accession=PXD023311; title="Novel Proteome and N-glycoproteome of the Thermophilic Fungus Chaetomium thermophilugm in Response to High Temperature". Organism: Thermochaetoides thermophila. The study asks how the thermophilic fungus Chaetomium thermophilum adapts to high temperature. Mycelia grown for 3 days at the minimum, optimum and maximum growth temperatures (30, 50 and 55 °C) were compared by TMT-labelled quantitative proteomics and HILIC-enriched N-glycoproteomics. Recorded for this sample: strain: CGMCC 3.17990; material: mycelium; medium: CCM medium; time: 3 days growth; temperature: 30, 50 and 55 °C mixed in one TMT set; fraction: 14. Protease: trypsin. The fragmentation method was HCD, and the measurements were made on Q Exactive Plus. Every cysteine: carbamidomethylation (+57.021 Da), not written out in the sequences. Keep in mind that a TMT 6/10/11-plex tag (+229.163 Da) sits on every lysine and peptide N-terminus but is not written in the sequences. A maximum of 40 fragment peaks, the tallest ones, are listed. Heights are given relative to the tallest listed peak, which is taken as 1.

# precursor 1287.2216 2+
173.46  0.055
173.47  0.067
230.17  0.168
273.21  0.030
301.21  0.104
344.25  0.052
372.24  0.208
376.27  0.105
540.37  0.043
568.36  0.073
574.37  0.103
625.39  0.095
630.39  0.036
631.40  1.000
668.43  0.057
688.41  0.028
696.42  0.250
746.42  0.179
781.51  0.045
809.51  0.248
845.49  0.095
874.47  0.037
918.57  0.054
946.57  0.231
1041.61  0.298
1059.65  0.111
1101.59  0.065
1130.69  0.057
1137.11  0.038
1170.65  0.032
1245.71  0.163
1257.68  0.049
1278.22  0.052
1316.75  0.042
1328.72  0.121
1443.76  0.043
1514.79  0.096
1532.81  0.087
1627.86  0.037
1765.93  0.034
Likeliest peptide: AAPVGAIHLADASEPVVDGPTK
Assignment confidence: 99%
Alternative assignments: none close
Chemical formula: C109[13C]8H191N27[15N]2O35 | Monoisotopic mass: 2572.4266 Da | Precursor error: +0.8 ppm | Matched intensity: 95% | Protein's organism: Chaetomium thermophilum | Observed mass: 2572.429 Da
Fragment annotation: 631.40 [y4] | 1041.61 [y8] | 696.42 [b6] | 809.51 [b7] | 946.57 [b8] | 372.24 [b2] | 746.42 [y5] | 230.17 [intact tag] | 1245.71 [b11] | 1328.72 [y11] | 1059.65 [b9] | 376.27 [y1] | 301.21 [b1] | 574.37 [y3] | 1514.79 [y13] | 845.49 [y6] | 625.39 [b5] | 1532.81 [b14] | 568.36 [b4] | 1101.59 [y20++] | 1130.69 [b10] | 668.43 [a6] | 918.57 [a8] | 1278.22 [p-H2O++] | 344.25 [a2] | 1257.68 [y10] | 781.51 [a7] | 1443.76 [y12] | 540.37 [a4] | 1316.75 [b12] | 1137.11 [y21++] | 1627.86 [y14] | 1170.65 [y9] | 273.21 [a1]